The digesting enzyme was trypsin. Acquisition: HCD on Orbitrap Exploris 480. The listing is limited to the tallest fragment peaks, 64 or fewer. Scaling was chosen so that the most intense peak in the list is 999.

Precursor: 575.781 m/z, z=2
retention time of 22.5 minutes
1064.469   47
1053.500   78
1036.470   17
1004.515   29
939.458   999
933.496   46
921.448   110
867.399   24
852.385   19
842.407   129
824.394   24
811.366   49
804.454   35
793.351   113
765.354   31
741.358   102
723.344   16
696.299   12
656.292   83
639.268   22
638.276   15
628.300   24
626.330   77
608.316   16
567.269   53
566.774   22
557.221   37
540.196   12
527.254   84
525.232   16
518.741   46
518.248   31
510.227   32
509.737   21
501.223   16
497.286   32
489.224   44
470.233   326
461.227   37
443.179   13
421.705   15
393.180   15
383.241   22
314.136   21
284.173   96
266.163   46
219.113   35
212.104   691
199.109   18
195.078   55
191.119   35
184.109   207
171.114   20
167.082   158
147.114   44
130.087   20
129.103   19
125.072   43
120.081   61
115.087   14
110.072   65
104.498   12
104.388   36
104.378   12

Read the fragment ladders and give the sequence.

The precursor sits at m/z 575.781 with charge 2+, so the neutral mass is 1149.547 Da.

y ions read from the C-terminal end; the starting point is water plus a proton (19.018):
y1 147.114: +128.096 = K
y2 284.173: +137.059 = H
y3 383.241: +99.068 = V
y4 497.286: +114.045 = N
y5 626.330: +129.044 = E
y6 741.358: +115.028 = D
y7 842.407: +101.049 = T
y8 939.458: +97.051 = P
y9 1053.500: +114.042 = N
Interval from the last y ion to the full peptide (MH+): 97.05 = P

Here is the b series, read from the N-terminus and starting from a proton (1.007):
b2 212.104: +211.097 = a gap that could be N + P
b ion 525.232: +313.128 = a gap, left open

The sequence assigned to this spectrum is PNPTDENVHK, and its computed mass is 1149.541 Da.

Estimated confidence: secure
Identified fragments:
y1 +K	147.11
y2 +H	284.17
y3 +V	383.24
y4 +N	497.29
y5 +E	626.33
y6 +D	741.36
y7 +T	842.41
y7^2	421.71
y8 +P	939.46
y8^2	470.23
y9 +N	1053.50
y9^2	527.25
b2 +PN	212.10
b5 +PTD	525.23
y1-H2O	129.10
y1-NH3	130.09
y2-H2O	266.16
y5-H2O	608.32
y6-H2O	723.34
y7-H2O	824.39
y8-H2O	921.45
y8-H2O^2	461.23
y9-NH3	1036.47
y9-H2O^2	518.25
y9-NH3^2	518.74
b2-NH3	195.08
b4-NH3	393.18
a2	184.11
precursor-H2O^2	566.77
precursor-NH3^2	567.27
int PT-CO	171.11
int PT	199.11
int PTD	314.14
int PTDE	443.18
int PTDEN	557.22
int PTDENV	656.29
immonium H	110.07